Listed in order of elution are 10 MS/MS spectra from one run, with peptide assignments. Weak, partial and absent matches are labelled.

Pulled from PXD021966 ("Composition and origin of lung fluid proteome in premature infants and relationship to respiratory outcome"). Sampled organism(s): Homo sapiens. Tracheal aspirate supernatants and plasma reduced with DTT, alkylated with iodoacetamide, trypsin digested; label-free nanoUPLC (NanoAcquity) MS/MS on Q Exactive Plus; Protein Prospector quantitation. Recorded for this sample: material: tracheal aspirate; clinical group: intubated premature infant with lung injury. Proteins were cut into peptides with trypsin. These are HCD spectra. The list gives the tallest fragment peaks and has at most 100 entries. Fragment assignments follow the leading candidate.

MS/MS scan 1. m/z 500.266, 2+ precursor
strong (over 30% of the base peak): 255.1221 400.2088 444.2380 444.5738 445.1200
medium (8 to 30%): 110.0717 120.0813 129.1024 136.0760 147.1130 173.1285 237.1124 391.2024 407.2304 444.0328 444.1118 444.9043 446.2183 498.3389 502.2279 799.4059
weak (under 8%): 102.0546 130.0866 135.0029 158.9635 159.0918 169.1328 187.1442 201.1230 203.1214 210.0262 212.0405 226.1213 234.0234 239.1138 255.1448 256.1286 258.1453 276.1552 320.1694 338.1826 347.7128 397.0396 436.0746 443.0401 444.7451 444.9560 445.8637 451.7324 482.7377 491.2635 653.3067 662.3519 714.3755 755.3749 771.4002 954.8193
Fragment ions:
ion	m/z
y1 +K	147.1130
y5	662.3519
y6 +H	799.4059
y6 2+	400.2088
b2 +TV	201.1230
b3 +H	338.1826
y1-H2O	129.1024
y1-NH3	130.0866
y6-H2O 2+	391.2024
b3-H2O	320.1694
a2	173.1285
precursor-H2O 2+	491.2635
imm E	102.0546
imm H	110.0717
Proposed peptide: TVHEILC(cam)K
Conf.: 0.25
Neutral mass: 998.517 Da

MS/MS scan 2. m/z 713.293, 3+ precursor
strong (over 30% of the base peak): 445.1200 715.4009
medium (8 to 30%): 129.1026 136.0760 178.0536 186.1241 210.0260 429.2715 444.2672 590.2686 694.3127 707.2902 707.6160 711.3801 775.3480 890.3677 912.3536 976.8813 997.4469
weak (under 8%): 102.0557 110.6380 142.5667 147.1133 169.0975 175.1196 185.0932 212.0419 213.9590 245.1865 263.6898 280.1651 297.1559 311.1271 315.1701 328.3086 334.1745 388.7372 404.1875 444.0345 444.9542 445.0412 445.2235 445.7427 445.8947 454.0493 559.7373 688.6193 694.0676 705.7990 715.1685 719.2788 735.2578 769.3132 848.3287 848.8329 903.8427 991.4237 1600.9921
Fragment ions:
ion	m/z
y1 +R	175.1196
y3 +ND	404.1875
y4 +W	590.2686
y6 +GQ	775.3480
y7 +D	890.3677
y8 +T	991.4237
y13 2+	848.3287
y14 2+ +Q	912.3536
y15 2+ +E	976.8813
b2 +GK	186.1241
b3 +E	315.1701
y14-NH3 2+	903.8427
b2-NH3	169.0975
b3-H2O	297.1559
precursor-H2O 3+	707.2902
precursor-NH3 3+	707.6160
imm E	102.0557
imm Y	136.0760
y13 2+ 13C	848.8329
Proposed peptide: GKEQC(cam)VEMYTDGQWNDR with a sodium ion in place of a proton (+21.982 Da); the site is not settled
Conf.: 0.90
Neutral mass: 2136.857 Da

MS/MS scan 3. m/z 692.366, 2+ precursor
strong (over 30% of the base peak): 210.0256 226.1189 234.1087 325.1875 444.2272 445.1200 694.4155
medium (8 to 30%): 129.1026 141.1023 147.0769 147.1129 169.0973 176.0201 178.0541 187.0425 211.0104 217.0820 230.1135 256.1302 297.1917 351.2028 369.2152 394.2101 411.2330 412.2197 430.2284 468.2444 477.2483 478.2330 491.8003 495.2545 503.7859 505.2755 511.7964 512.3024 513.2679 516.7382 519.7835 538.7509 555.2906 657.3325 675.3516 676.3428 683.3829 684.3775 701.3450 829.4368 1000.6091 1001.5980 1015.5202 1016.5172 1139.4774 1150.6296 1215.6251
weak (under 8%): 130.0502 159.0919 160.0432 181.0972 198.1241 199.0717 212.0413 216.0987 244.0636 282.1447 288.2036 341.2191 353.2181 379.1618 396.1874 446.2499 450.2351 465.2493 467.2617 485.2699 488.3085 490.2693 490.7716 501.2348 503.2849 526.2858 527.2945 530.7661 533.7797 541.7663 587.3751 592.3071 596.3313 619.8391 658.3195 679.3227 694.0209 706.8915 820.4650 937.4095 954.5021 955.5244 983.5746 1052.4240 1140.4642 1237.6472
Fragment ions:
ion	m/z
y1 +Q	147.0769
y2 +S	234.1087
y4 +PV	430.2284
y7 +PSS	701.3450
y8 +K	829.4368
y9 +W	1015.5202
y11 +SL	1215.6251
b2 +PA	169.0973
b3 +S	256.1302
b4 +L	369.2152
b5 +W	555.2906
b6 +K	683.3829
b9 +PSS	954.5021
b10 2+ +P	526.2858
b11 +V	1150.6296
b12 +S	1237.6472
y1-NH3	130.0502
y2-H2O	216.0987
y2-NH3	217.0820
y4-H2O	412.2197
b4-H2O	351.2028
a2	141.1023
a4	341.2191
a5	527.2945
int PSSPV	468.2444
imm W	159.0919
y9 13C	1016.5172
Proposed peptide: PASLWKPSSPVSQ
Conf.: 0.99
Matched intensity: 30%
Cleavages seen: 9 of 12
Taxon: Homo sapiens
Neutral mass: 1382.717 Da

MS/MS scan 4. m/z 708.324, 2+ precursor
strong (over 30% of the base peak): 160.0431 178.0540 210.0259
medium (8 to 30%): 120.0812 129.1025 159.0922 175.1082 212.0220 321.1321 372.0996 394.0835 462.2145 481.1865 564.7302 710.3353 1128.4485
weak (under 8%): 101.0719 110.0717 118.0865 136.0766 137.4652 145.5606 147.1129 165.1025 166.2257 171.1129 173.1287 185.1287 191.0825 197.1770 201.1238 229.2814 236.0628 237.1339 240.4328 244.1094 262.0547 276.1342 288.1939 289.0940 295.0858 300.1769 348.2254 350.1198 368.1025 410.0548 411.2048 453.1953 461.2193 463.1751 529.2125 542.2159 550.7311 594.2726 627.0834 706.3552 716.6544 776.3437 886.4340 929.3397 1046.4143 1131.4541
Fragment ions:
ion	m/z
y1 +V	118.0865
y2 +G	175.1082
y3 +L	288.1939
b2 +GW	244.1094
b9 2+	529.2125
b10 +A	1128.4485
b10 2+	564.7302
imm Q	101.0719
imm H	110.0717
imm W	159.0922
Proposed peptide: GWDAHTTC(cam)QALGV
Conf.: 0.70
Neutral mass: 1414.633 Da

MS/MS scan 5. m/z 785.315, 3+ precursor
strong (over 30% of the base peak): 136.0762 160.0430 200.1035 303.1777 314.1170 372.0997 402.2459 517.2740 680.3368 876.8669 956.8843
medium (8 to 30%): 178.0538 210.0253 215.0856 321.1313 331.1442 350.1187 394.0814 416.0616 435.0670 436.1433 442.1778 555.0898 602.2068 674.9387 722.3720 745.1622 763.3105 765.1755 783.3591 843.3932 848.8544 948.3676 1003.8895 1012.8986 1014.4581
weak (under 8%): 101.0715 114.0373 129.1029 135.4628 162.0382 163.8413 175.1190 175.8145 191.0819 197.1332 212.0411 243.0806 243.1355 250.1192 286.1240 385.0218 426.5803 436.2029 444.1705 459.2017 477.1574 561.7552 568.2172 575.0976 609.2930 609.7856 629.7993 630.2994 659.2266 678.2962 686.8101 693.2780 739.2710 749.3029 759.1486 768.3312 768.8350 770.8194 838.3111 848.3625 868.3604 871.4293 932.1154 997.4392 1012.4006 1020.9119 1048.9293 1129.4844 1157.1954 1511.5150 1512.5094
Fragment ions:
ion	m/z
y1 +R	175.1190
y3 +GA	303.1777
y4 +V	402.2459
y5 +D	517.2740
y6 +Y	680.3368
y7 +Y	843.3932
y9 +GN	1014.4581
y10 +D	1129.4844
y12 2+ +DK	686.8101
y14 2+ +C(cam)Y	848.3625
y15 2+ +G	876.8669
y16 2+ +C(cam)	956.8843
y17 2+ +Q	1020.9119
b2 +C(pyrocam)V	243.0806
b3 +A	314.1170
b4 +Q	442.1778
b5 +C(cam)	602.2068
b6 +G	659.2266
y9-NH3	997.4392
y12-NH3 2+	678.2962
y15-NH3 2+	868.3604
y16-NH3 2+	948.3676
y17-NH3 2+	1012.4006
a2	215.0856
a3	286.1240
int AQ	200.1035
int VAQC(cam)	459.2017
imm Q	101.0715
imm Y	136.0762
Proposed peptide: C(pyrocam)VAQC(cam)GC(cam)YDKDGNYYDVGAR
Conf.: 0.75
Neutral mass: 2352.923 Da

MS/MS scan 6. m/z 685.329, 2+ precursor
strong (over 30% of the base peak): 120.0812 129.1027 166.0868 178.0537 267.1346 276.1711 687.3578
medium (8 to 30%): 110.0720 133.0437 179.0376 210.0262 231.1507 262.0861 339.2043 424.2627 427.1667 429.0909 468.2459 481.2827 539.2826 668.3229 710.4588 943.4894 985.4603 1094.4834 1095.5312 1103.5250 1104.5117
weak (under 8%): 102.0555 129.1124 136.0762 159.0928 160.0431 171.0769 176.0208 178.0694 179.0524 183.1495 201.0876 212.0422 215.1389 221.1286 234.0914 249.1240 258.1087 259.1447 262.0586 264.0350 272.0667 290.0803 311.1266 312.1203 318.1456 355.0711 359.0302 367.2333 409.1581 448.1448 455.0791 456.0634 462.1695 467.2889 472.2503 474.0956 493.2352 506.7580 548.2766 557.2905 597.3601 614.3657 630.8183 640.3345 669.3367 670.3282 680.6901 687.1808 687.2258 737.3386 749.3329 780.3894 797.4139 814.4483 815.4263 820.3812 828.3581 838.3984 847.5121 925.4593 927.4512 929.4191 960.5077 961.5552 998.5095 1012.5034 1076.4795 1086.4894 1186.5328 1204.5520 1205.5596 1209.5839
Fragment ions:
ion	m/z
y1 +F	166.0868
y2 +T	267.1346
y3 +C(cam)	427.1667
y9	1094.4834
b2 +FK	276.1711
b5 +PLQ	614.3657
b7 +EA	814.4483
b8 +E	943.4894
b8 2+	472.2503
b9 +C(cam)	1103.5250
y2-H2O	249.1240
y3-H2O	409.1581
y9-H2O	1076.4795
y10-NH3	1205.5596
b2-NH3	259.1447
b7-NH3	797.4139
b9-NH3	1086.4894
int PLQ	339.2043
int AEC(cam)T	462.1695
int PLQE	468.2459
int PLQEA	539.2826
int PLQEAE	668.3229
imm E	102.0555
imm F	120.0812
imm C(cam)	133.0437
Proposed peptide: FKPLQEAEC(cam)TF
Conf.: 0.99
Matched intensity: 34%
Cleavages seen: 6 of 10
Taxon: Homo sapiens
Neutral mass: 1368.643 Da

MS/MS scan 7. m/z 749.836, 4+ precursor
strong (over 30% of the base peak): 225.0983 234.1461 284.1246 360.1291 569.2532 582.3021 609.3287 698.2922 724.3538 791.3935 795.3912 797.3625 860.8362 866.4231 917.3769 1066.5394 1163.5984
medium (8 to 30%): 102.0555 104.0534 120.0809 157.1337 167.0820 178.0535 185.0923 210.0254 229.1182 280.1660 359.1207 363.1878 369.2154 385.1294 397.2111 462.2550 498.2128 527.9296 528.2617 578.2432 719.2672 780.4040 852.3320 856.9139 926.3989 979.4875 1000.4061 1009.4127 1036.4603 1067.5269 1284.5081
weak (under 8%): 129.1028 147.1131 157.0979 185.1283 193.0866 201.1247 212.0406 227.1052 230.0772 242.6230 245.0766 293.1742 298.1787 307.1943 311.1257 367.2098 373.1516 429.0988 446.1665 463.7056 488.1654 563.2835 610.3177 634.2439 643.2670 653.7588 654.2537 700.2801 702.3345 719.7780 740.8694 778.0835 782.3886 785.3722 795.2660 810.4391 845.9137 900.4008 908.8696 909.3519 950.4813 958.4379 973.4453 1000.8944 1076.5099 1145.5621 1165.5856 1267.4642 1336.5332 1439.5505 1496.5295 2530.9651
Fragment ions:
ion	m/z
y1 +K	147.1131
y2 +S	234.1461
y3 +E	363.1878
y4 +V	462.2550
y5 +F	609.3287
y6 +D	724.3538
y7 +A	795.3912
y8 +A	866.4231
y10 +SL	1066.5394
y11 +P	1163.5984
y11 2+	582.3021
y15 2+	780.4040
y16 2+ +M	845.9137
b2 +SH	225.0983
b3 +C(cam)	385.1294
b4 +I	498.2128
b5 +A	569.2532
b6 +E	698.2922
b7 +V	797.3625
b8 +E	926.3989
b8 2+	463.7056
b10 2+ +ND	578.2432
b11 2+ +E(na)	653.7588
b12 2+ +M	719.2672
b15 2+ +PAD	860.8362
b16 2+ +L	917.3769
b18 2+ +PS	1009.4127
y1-H2O	129.1028
b15-NH3 2+	852.3320
b16-NH3 2+	908.8696
b18-H2O 2+	1000.4061
b18-NH3 2+	1000.8944
int PS-CO	157.0979
int IA-CO	157.1337
int PS-H2O	167.0820
int PS	185.0923
int IA	185.1283
int SL	201.1247
int EV	229.1182
int ND	230.0772
int LPS-H2O	280.1660
int PAD	284.1246
int LPS	298.1787
int END	359.1207
int PSLA	369.2154
int PADL	397.2111
imm E	102.0555
imm M	104.0534
imm F	120.0809
Proposed peptide: SHC(cam)IAEVENDEMPADLPSLAADFVESK + a sodium ion in place of a proton (+21.982 Da) (site open)
Conf.: 0.90
Taxon: Homo sapiens
Neutral mass: 2995.315 Da

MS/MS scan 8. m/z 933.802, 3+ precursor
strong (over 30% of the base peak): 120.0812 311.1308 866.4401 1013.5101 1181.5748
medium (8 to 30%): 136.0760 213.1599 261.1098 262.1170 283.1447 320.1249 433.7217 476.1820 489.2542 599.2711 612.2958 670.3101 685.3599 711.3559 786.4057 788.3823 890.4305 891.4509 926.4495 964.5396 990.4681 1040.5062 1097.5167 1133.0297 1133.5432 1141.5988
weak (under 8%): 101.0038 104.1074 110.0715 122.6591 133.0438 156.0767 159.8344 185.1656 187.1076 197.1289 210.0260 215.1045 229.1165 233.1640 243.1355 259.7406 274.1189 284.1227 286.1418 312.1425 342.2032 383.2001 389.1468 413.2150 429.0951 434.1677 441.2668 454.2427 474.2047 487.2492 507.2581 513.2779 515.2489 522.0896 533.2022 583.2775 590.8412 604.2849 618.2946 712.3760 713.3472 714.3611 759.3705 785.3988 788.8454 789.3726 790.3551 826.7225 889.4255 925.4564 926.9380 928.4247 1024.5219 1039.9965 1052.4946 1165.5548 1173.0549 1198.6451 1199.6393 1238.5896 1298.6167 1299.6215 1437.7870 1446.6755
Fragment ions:
ion	m/z
y1 +H	156.0767
y3 +QV	383.2001
y4 +A	454.2427
y5 +E	583.2775
y6 +S	670.3101
y8 +PV	866.4401
y8 2+	433.7217
y9 +F	1013.5101
y9 2+	507.2581
y12 +DGL	1298.6167
b2 +VL	213.1599
b3 +E	342.2032
b4 +V	441.2668
b7 +DTQ	785.3988
b11	1141.5988
y5-H2O 2+	283.1447
b9-H2O	925.4564
b9-NH3	926.4495
b10-H2O	1024.5219
a2	185.1656
int LDG	286.1418
int C(cam)SLD	476.1820
int PVSEAQ	612.2958
imm H	110.0715
imm F	120.0812
imm C(cam)	133.0438
y12 13C	1299.6215
Proposed peptide: VLEVDTQGTVVC(cam)SLDGLFPVSEAQVH
Conf.: 0.99
Matched intensity: 42%
Cleavages seen: 13 of 25
Taxon: Homo sapiens
Neutral mass: 2798.384 Da

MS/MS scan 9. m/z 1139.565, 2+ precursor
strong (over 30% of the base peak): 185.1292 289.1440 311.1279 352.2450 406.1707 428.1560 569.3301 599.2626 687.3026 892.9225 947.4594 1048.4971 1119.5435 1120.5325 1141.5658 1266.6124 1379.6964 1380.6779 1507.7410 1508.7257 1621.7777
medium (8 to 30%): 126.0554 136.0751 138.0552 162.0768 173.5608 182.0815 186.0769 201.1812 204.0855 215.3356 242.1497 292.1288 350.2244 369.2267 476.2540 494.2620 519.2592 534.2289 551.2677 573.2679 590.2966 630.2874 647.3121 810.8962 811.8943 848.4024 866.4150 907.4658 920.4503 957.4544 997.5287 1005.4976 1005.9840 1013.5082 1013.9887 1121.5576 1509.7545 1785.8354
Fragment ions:
ion	m/z
y1 +Y	182.0815
y4 +QLA	494.2620
b6	687.3026
b8 +FL	947.4594
b9 +T	1048.4971
b10 +A	1119.5435
b11 +F	1266.6124
b12 +L	1379.6964
b13 +Q	1507.7410
b14 +N	1621.7777
b15 2+ +Y	892.9225
b17 2+ +QL	1013.5082
y4-H2O	476.2540
b10-H2O 2+	551.2677
int QNY	406.1707
int LQNY	519.2592
int QNYQ	534.2289
imm Y	136.0751
Proposed peptide: NTGREEFLTAFLQNYQLAY
Conf.: 0.99
Matched intensity: 43%
Cleavages seen: 11 of 18
Taxon: Homo sapiens
Neutral mass: 2277.115 Da

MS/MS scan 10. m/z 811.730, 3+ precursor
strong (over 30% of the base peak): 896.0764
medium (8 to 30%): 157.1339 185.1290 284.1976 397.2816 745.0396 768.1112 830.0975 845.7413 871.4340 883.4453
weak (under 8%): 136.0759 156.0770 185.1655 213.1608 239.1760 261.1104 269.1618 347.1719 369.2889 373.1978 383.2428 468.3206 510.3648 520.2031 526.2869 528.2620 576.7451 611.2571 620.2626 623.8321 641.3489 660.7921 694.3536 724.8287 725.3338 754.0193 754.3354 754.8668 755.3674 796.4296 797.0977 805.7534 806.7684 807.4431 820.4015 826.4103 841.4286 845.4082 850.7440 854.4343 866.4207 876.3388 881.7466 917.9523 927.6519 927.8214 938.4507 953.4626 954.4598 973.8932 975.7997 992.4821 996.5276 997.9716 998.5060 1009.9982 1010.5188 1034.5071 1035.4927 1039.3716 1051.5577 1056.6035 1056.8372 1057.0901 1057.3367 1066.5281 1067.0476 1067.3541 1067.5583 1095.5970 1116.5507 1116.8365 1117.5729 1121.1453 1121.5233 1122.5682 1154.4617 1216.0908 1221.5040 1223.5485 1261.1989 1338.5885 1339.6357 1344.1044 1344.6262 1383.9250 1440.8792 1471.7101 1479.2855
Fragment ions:
ion	m/z
y1 +H	156.0770
y2 +L	269.1618
y4 +C(cam)V	528.2620
y5 +L	641.3489
y7 +NQ	883.4453
y8 +L	996.5276
y9 +V	1095.5970
b7	876.3388
b8 2+ +Y	520.2031
b9 2+ +L	576.7451
b10 2+ +S	620.2626
b11 +V	1338.5885
b16 2+	953.4626
y7-NH3	866.4207
b10-H2O	1221.5040
b10-H2O 2+	611.2571
b11-H2O 2+	660.7921
a3	373.1978
imm Y	136.0759
Proposed peptide: RM(ox)PC(cam)AEDYLSVVLNQLC(cam)VLH
Conf.: 0.90
Alternative assignments: RMP(ox)C(cam)AEDYLSVVLNQLC(cam)VLH, 0.10
Matched intensity: 16%
Cleavages seen: 11 of 19
Taxon: Homo sapiens
Neutral mass: 2432.168 Da